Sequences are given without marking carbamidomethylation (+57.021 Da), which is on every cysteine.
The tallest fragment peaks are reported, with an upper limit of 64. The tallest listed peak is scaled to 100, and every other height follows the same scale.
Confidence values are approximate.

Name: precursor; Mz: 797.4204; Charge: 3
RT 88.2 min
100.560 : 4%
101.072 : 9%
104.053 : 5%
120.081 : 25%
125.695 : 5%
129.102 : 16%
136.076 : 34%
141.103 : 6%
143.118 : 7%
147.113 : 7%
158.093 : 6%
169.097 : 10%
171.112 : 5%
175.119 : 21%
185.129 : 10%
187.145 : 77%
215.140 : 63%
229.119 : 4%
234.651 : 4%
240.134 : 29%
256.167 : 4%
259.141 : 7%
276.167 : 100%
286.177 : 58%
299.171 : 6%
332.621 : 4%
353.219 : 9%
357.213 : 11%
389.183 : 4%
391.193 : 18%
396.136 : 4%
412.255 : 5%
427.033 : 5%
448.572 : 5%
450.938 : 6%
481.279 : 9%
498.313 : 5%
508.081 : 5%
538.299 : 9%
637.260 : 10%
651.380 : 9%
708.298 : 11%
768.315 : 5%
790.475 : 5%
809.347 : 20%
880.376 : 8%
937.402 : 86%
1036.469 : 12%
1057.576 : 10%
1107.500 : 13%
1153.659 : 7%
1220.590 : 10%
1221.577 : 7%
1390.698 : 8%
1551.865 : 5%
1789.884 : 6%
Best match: TLAAYPAALQGILAVGATAMDDTR
Confidence in the match: very strong, 99%
Modified residues: none | Formula: C104H172N28O34S | Theoretical neutral mass: 2389.2311 Da | Explained intensity: 83% | Bond coverage: 16 of 23 | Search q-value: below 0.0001 | Observed mass: 2389.239 Da | Order taken from the database: T1-L2, Y5-Q10, M20-D21
Peak labels: y1 +R 175.12, y2 +T 276.17, y3 +D 391.19, y5 +MD 637.26, y6 +A 708.30, y7 +T 809.35, y8 +A 880.38, y9 +G 937.40, y10 +V 1036.47, y11 +A 1107.50, y12 +L 1220.59, y14 +GI 1390.70, b2 +TL 215.14, b3 +A 286.18, b4 +A 357.21, b11 1057.58, y1-NH3 158.09, y2-NH3 259.14, a2 187.15, int(PA-CO) 141.10, int(GI-CO) 143.12, int(PA) 169.10, int(GI) 171.11, int(LA) 185.13, int(PAA) 240.13, int(LAA) 256.17, int(LQG) 299.17, int(PAAL) 353.22, int(LQGI) 412.26, int(PAALQ) 481.28, int(PAALQG) 538.30, imm(Q) 101.07, imm(M) 104.05, imm(Y) 136.08

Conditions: Sample details: material: cell pellet. Protease: trypsin. Mass spectrometer: Q Exactive.